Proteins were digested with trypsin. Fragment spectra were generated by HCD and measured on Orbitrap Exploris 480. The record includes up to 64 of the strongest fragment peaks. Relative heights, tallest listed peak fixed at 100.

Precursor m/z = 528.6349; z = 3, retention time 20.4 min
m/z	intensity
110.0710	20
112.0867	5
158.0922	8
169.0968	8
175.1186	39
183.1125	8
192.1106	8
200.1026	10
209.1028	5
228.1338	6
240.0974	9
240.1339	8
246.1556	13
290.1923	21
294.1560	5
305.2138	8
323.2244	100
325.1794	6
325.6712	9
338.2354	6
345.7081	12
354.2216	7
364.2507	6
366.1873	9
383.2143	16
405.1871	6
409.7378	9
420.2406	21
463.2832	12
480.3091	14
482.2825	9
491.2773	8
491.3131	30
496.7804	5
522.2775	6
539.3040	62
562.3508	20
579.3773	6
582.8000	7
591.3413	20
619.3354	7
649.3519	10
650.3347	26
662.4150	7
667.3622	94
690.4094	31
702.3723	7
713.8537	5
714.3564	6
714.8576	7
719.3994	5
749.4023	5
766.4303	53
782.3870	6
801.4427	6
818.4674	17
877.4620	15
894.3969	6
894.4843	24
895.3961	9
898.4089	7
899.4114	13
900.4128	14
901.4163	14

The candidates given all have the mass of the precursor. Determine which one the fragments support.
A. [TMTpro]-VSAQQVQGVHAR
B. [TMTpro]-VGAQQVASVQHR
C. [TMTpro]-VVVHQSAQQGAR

[TMTpro]-VSAQQVQGVHAR, labeled A. b and y ions that find a matching peak: 13 for A, 2 for B and 2 for C.

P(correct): 99%
Interpreted peaks:
110.0710 → immonium H
112.0867 → immonium R-NH3
158.0922 → y1-NH3
175.1186 → y1
192.1106 → y3++
200.1026 → internal AQ
209.1028 → internal HA
228.1338 → internal QV
246.1556 → y2
294.1560 → internal GVH
305.2138 → intact tag
325.6712 → y6-NH3++
366.1873 → y3-NH3
383.2143 → y3
482.2825 → y4
491.3131 → b2
522.2775 → y5-NH3
539.3040 → y5
562.3508 → b3
650.3347 → y6-NH3
662.4150 → a4
667.3622 → y6
690.4094 → b4
749.4023 → y7-NH3
766.4303 → y7
801.4427 → b5-NH3
818.4674 → b5
877.4620 → y8-NH3
894.4843 → y8